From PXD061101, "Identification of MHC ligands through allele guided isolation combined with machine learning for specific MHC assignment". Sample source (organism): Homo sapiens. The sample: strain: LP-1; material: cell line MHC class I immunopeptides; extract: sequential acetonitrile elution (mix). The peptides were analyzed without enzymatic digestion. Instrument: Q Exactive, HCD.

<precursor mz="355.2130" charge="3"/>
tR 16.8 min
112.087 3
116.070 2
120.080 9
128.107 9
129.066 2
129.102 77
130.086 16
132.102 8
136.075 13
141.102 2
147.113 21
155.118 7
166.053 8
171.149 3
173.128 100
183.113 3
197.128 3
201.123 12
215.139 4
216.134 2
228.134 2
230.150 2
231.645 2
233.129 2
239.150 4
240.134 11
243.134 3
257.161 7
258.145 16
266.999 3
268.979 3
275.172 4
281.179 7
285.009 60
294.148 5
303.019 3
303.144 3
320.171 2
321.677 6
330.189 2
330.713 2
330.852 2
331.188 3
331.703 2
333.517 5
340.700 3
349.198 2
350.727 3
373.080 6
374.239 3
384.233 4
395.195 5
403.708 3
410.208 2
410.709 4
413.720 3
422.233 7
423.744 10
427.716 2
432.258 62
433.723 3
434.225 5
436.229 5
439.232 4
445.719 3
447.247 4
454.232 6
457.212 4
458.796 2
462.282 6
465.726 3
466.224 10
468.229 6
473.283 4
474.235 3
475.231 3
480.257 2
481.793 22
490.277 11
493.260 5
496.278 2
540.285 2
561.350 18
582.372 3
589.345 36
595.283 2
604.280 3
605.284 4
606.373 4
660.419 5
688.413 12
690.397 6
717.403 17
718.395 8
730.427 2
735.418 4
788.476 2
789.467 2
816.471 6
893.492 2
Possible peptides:
#1 TVYRGLVQK	99%
Mods: none
Molecular formula: C48H82N14O13
Calculated monoisotopic mass: 1062.6186 Da
Mass error: -1.3 ppm
Bonds covered: 6 of 8
Protein: Surfeit locus protein 2 (SURF2, Q15527)
Location: 218-226
Interpreted peaks: 112.087 imm(R-17), 129.102 y1-18, 130.086 y1-17, 136.075 imm(Y), 147.113 y1, 173.128 a2, 183.113 b2-18, 201.123 b2, 257.161 y2-18, 258.145 y2-17, 275.172 y2, 350.727 y6^2, 374.239 y3, 423.744 y7-17^2, 432.258 y7^2, 473.283 y8-17^2, 481.793 y8^2, 490.277 internal YRGL, 690.397 b6, 789.467 b7